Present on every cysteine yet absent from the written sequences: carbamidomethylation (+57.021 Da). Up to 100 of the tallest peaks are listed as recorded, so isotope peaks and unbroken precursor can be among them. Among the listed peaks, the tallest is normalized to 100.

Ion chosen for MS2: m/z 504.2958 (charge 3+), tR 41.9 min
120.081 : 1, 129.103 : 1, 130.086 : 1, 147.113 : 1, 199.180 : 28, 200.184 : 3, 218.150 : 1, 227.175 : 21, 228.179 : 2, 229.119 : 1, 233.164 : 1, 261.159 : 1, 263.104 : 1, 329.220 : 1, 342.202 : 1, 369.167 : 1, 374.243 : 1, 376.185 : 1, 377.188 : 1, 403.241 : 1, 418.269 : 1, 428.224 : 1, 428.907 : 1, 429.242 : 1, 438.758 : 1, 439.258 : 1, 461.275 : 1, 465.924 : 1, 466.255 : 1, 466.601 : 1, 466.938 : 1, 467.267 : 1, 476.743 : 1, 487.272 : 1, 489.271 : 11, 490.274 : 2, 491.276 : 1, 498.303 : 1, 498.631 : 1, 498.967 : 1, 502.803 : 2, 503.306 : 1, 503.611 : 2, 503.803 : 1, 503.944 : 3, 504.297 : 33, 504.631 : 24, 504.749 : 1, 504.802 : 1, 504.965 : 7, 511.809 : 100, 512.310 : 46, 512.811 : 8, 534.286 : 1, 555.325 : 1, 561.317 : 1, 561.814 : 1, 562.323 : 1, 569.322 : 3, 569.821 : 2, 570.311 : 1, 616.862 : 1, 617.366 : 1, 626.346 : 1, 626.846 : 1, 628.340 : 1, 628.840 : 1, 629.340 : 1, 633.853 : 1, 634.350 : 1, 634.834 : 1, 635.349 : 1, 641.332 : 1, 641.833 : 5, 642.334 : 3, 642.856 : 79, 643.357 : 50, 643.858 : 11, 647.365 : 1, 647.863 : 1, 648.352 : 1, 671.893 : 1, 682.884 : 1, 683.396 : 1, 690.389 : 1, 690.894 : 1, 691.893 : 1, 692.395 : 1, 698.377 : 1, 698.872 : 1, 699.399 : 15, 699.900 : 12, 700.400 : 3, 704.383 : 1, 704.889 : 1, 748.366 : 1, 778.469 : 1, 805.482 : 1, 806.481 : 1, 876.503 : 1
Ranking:
* LLFDPRTLHSLAK (confidence 90%)
Mods: none; Molecular formula: C70H115N19O18; Calculated mass: 1509.8667 Da; Error: -0.8 ppm; Neutral mass: 1509.866 Da; Stretches of unproven order: P5-L8, S10-L11
Fragment assignments: 120.081 is imm F, 129.103 is y1-H2O, 130.086 is y1-NH3, 147.113 is y1, 199.180 is a2, 200.184 is a2 iso1, 218.150 is y2, 227.175 is b2, 228.179 is b2 iso1, 233.164 is LF-CO internal, 261.159 is LF internal, 263.104 is FD internal, 374.243 is b3, 376.185 is LFD internal, 377.188 is LFD internal iso1, 418.269 is y4, 428.907 is y11+++, 429.242 is y11+++ iso1, 461.275 is a4, 466.601 is y12+++, 466.938 is y12+++ iso1, 489.271 is b4, 490.274 is b4 iso1, 491.276 is b4 iso2, 504.297 is parent+++, 504.631 is parent+++ iso1, 504.965 is parent+++ iso2, 511.809 is y9++, 512.310 is y9++ iso1, 512.811 is y9++ iso2, 555.325 is y5, 569.322 is y10++, 569.821 is y10++ iso1, 633.853 is y11-H2O++, 634.350 is y11-H2O++ iso1, 642.856 is y11++, 643.357 is y11++ iso1, 643.858 is y11++ iso2, 647.365 is b11++, 647.863 is b11++ iso1, 682.884 is b12++, 690.389 is y12-H2O++, 690.894 is y12-H2O++ iso1, 699.399 is y12++, 699.900 is y12++ iso1, 700.400 is y12++ iso2

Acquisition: Sample details: run type: standard. Fragmentation by HCD. The peptides are synthetic standards.